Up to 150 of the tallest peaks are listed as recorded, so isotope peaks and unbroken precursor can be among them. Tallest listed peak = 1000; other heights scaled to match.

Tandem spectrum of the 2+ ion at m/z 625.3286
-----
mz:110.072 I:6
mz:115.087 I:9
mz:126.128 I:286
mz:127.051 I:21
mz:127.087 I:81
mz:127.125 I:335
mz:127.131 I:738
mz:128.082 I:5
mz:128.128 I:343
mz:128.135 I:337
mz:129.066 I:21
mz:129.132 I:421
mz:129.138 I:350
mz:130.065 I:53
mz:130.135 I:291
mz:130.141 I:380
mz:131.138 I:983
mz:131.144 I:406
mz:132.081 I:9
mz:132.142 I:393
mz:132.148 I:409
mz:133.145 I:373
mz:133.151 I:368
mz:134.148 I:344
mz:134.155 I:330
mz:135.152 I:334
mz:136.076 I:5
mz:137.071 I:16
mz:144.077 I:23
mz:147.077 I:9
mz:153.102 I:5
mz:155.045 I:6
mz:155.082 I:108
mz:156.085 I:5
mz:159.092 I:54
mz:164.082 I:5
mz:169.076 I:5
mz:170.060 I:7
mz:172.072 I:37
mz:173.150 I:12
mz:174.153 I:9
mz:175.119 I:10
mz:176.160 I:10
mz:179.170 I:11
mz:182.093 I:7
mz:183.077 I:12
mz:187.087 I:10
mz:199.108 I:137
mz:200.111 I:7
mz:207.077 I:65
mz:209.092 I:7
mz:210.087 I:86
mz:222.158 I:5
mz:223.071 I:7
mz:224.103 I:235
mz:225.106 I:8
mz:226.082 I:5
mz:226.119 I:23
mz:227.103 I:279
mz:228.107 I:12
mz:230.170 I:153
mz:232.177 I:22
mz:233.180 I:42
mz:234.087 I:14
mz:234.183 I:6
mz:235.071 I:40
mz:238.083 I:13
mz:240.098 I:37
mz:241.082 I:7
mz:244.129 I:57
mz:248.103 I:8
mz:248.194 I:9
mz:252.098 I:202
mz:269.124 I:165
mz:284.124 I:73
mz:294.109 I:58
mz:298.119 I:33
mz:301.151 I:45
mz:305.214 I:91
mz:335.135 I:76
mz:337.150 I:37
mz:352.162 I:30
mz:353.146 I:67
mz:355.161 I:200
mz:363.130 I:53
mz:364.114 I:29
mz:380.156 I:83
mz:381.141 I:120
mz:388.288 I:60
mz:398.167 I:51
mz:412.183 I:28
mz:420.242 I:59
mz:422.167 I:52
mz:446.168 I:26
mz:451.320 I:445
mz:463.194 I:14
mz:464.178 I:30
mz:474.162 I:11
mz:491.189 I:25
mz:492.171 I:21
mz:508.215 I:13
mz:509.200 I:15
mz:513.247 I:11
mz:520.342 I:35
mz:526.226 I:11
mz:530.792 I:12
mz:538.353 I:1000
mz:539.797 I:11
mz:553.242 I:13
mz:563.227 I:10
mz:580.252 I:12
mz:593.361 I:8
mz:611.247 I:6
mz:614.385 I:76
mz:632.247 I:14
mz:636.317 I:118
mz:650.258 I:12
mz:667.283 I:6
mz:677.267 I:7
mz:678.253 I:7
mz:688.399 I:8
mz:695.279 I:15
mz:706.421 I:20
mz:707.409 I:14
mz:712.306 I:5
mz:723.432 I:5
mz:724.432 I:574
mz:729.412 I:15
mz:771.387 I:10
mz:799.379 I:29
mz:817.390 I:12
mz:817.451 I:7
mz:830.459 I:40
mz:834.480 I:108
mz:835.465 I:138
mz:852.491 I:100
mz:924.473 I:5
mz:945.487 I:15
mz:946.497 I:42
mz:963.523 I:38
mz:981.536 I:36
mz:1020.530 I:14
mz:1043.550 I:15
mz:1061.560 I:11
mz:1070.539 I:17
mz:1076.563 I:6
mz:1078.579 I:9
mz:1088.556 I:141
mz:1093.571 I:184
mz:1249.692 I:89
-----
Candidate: NGPEQWSK(tmtpro), probability 99%
Mods: a TMTpro tag on K8; Chemical formula: C49[13C]7H85N13[15N]2O17; Monoisotopic mass: 1248.6423 Da; Precursor mass error: +0.2 ppm; Share of listed intensity explained: 81%; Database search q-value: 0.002; Protein: Carbonic anhydrase 1 (CA1, P00915); Organism: Homo sapiens
Identified fragments:
126.128,reporter ion
127.087,internal-GP-CO
127.125,reporter ion
127.131,reporter ion
128.128,reporter ion
128.135,reporter ion
129.132,reporter ion
129.138,reporter ion
130.135,reporter ion
130.141,reporter ion
131.138,reporter ion
131.144,reporter ion
132.142,reporter ion
132.148,reporter ion
133.145,reporter ion
133.151,reporter ion
134.148,reporter ion
134.155,reporter ion
135.152,reporter ion
144.077,a2
155.045,b2-NH3
155.082,internal-GP
156.085,internal-GP+i
159.092,imm W
172.072,b2
199.108,internal-PE-CO
200.111,internal-PE-CO+i
209.092,internal-PE-H2O
227.103,internal-PE
228.107,internal-PE+i
252.098,b3-NH3
269.124,b3
284.124,internal-GPE
305.214,cleaved tag
337.150,internal-PEQ-H2O
355.161,internal-PEQ
380.156,b4-H2O
381.141,b4-NH3
398.167,b4
412.183,internal-GPEQ
451.320,y1
508.215,b5-H2O
509.200,b5-NH3
520.342,y2-H2O
526.226,b5
530.792,y6-H2O²⁺
538.353,y2
539.797,y6²⁺
695.279,b6-NH3
706.421,y3-H2O
707.409,y3-NH3
712.306,b6
724.432,y3
834.480,y4-H2O
835.465,y4-NH3
852.491,y4
963.523,y5-H2O
981.536,y5
1061.560,y6-NH3
1078.579,y6

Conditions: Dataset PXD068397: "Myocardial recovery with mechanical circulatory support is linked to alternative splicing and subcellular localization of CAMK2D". Origin (species): Homo sapiens. Digestion was done with trypsin. Analysis was carried out on Q Exactive HF-X. Where isotope peaks gave a fragment's charge, it was converted to its singly charged m/z.